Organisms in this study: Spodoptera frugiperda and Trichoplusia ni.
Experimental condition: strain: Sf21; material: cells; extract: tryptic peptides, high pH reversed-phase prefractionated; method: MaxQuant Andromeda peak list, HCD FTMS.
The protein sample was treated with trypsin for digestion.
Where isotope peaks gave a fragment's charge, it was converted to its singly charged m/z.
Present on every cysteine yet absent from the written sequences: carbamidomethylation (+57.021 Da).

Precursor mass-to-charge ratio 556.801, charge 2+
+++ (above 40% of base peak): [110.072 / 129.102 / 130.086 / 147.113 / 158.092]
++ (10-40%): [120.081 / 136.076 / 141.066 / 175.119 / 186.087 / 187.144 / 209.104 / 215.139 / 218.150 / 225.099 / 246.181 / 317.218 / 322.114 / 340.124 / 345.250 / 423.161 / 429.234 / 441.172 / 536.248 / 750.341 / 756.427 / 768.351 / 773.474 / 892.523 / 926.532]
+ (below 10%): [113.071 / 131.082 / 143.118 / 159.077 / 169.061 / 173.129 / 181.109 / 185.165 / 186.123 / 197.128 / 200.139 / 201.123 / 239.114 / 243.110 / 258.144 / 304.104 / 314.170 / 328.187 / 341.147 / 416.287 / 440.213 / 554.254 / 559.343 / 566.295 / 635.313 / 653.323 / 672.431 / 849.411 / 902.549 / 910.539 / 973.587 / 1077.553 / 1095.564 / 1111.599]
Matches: {"N[Deamidated]SHTIVDVVK": "99%"}
Mods: deamidation on N1 | Calculated mass: 1111.5873 Da | Intensity explained: 61%
Assignments: immonium H (110.072) | y1-H2O (129.102) | y1-NH3 (130.086) | y1 (147.113) | internal TI-CO (187.144) | internal TI-H2O (197.128) | internal TI (215.139) | internal SH (225.099) | internal HT (239.114) | y2 (246.181) | internal VDV (314.170) | b3-H2O (322.114) | internal IVD (328.187) | b3 (340.124) | y3 (345.250) | b4-H2O (423.161) | internal TIVD (429.234) | b4 (441.172) | b5-H2O (536.248) | b5 (554.254) | y5 (559.343) | b6-H2O (635.313) | b6 (653.323) | y6 (672.431) | b7-H2O (750.341) | b7 (768.351) | y7 (773.474) | b8-H2O (849.411) | y8-H2O (892.523) | y8 (910.539)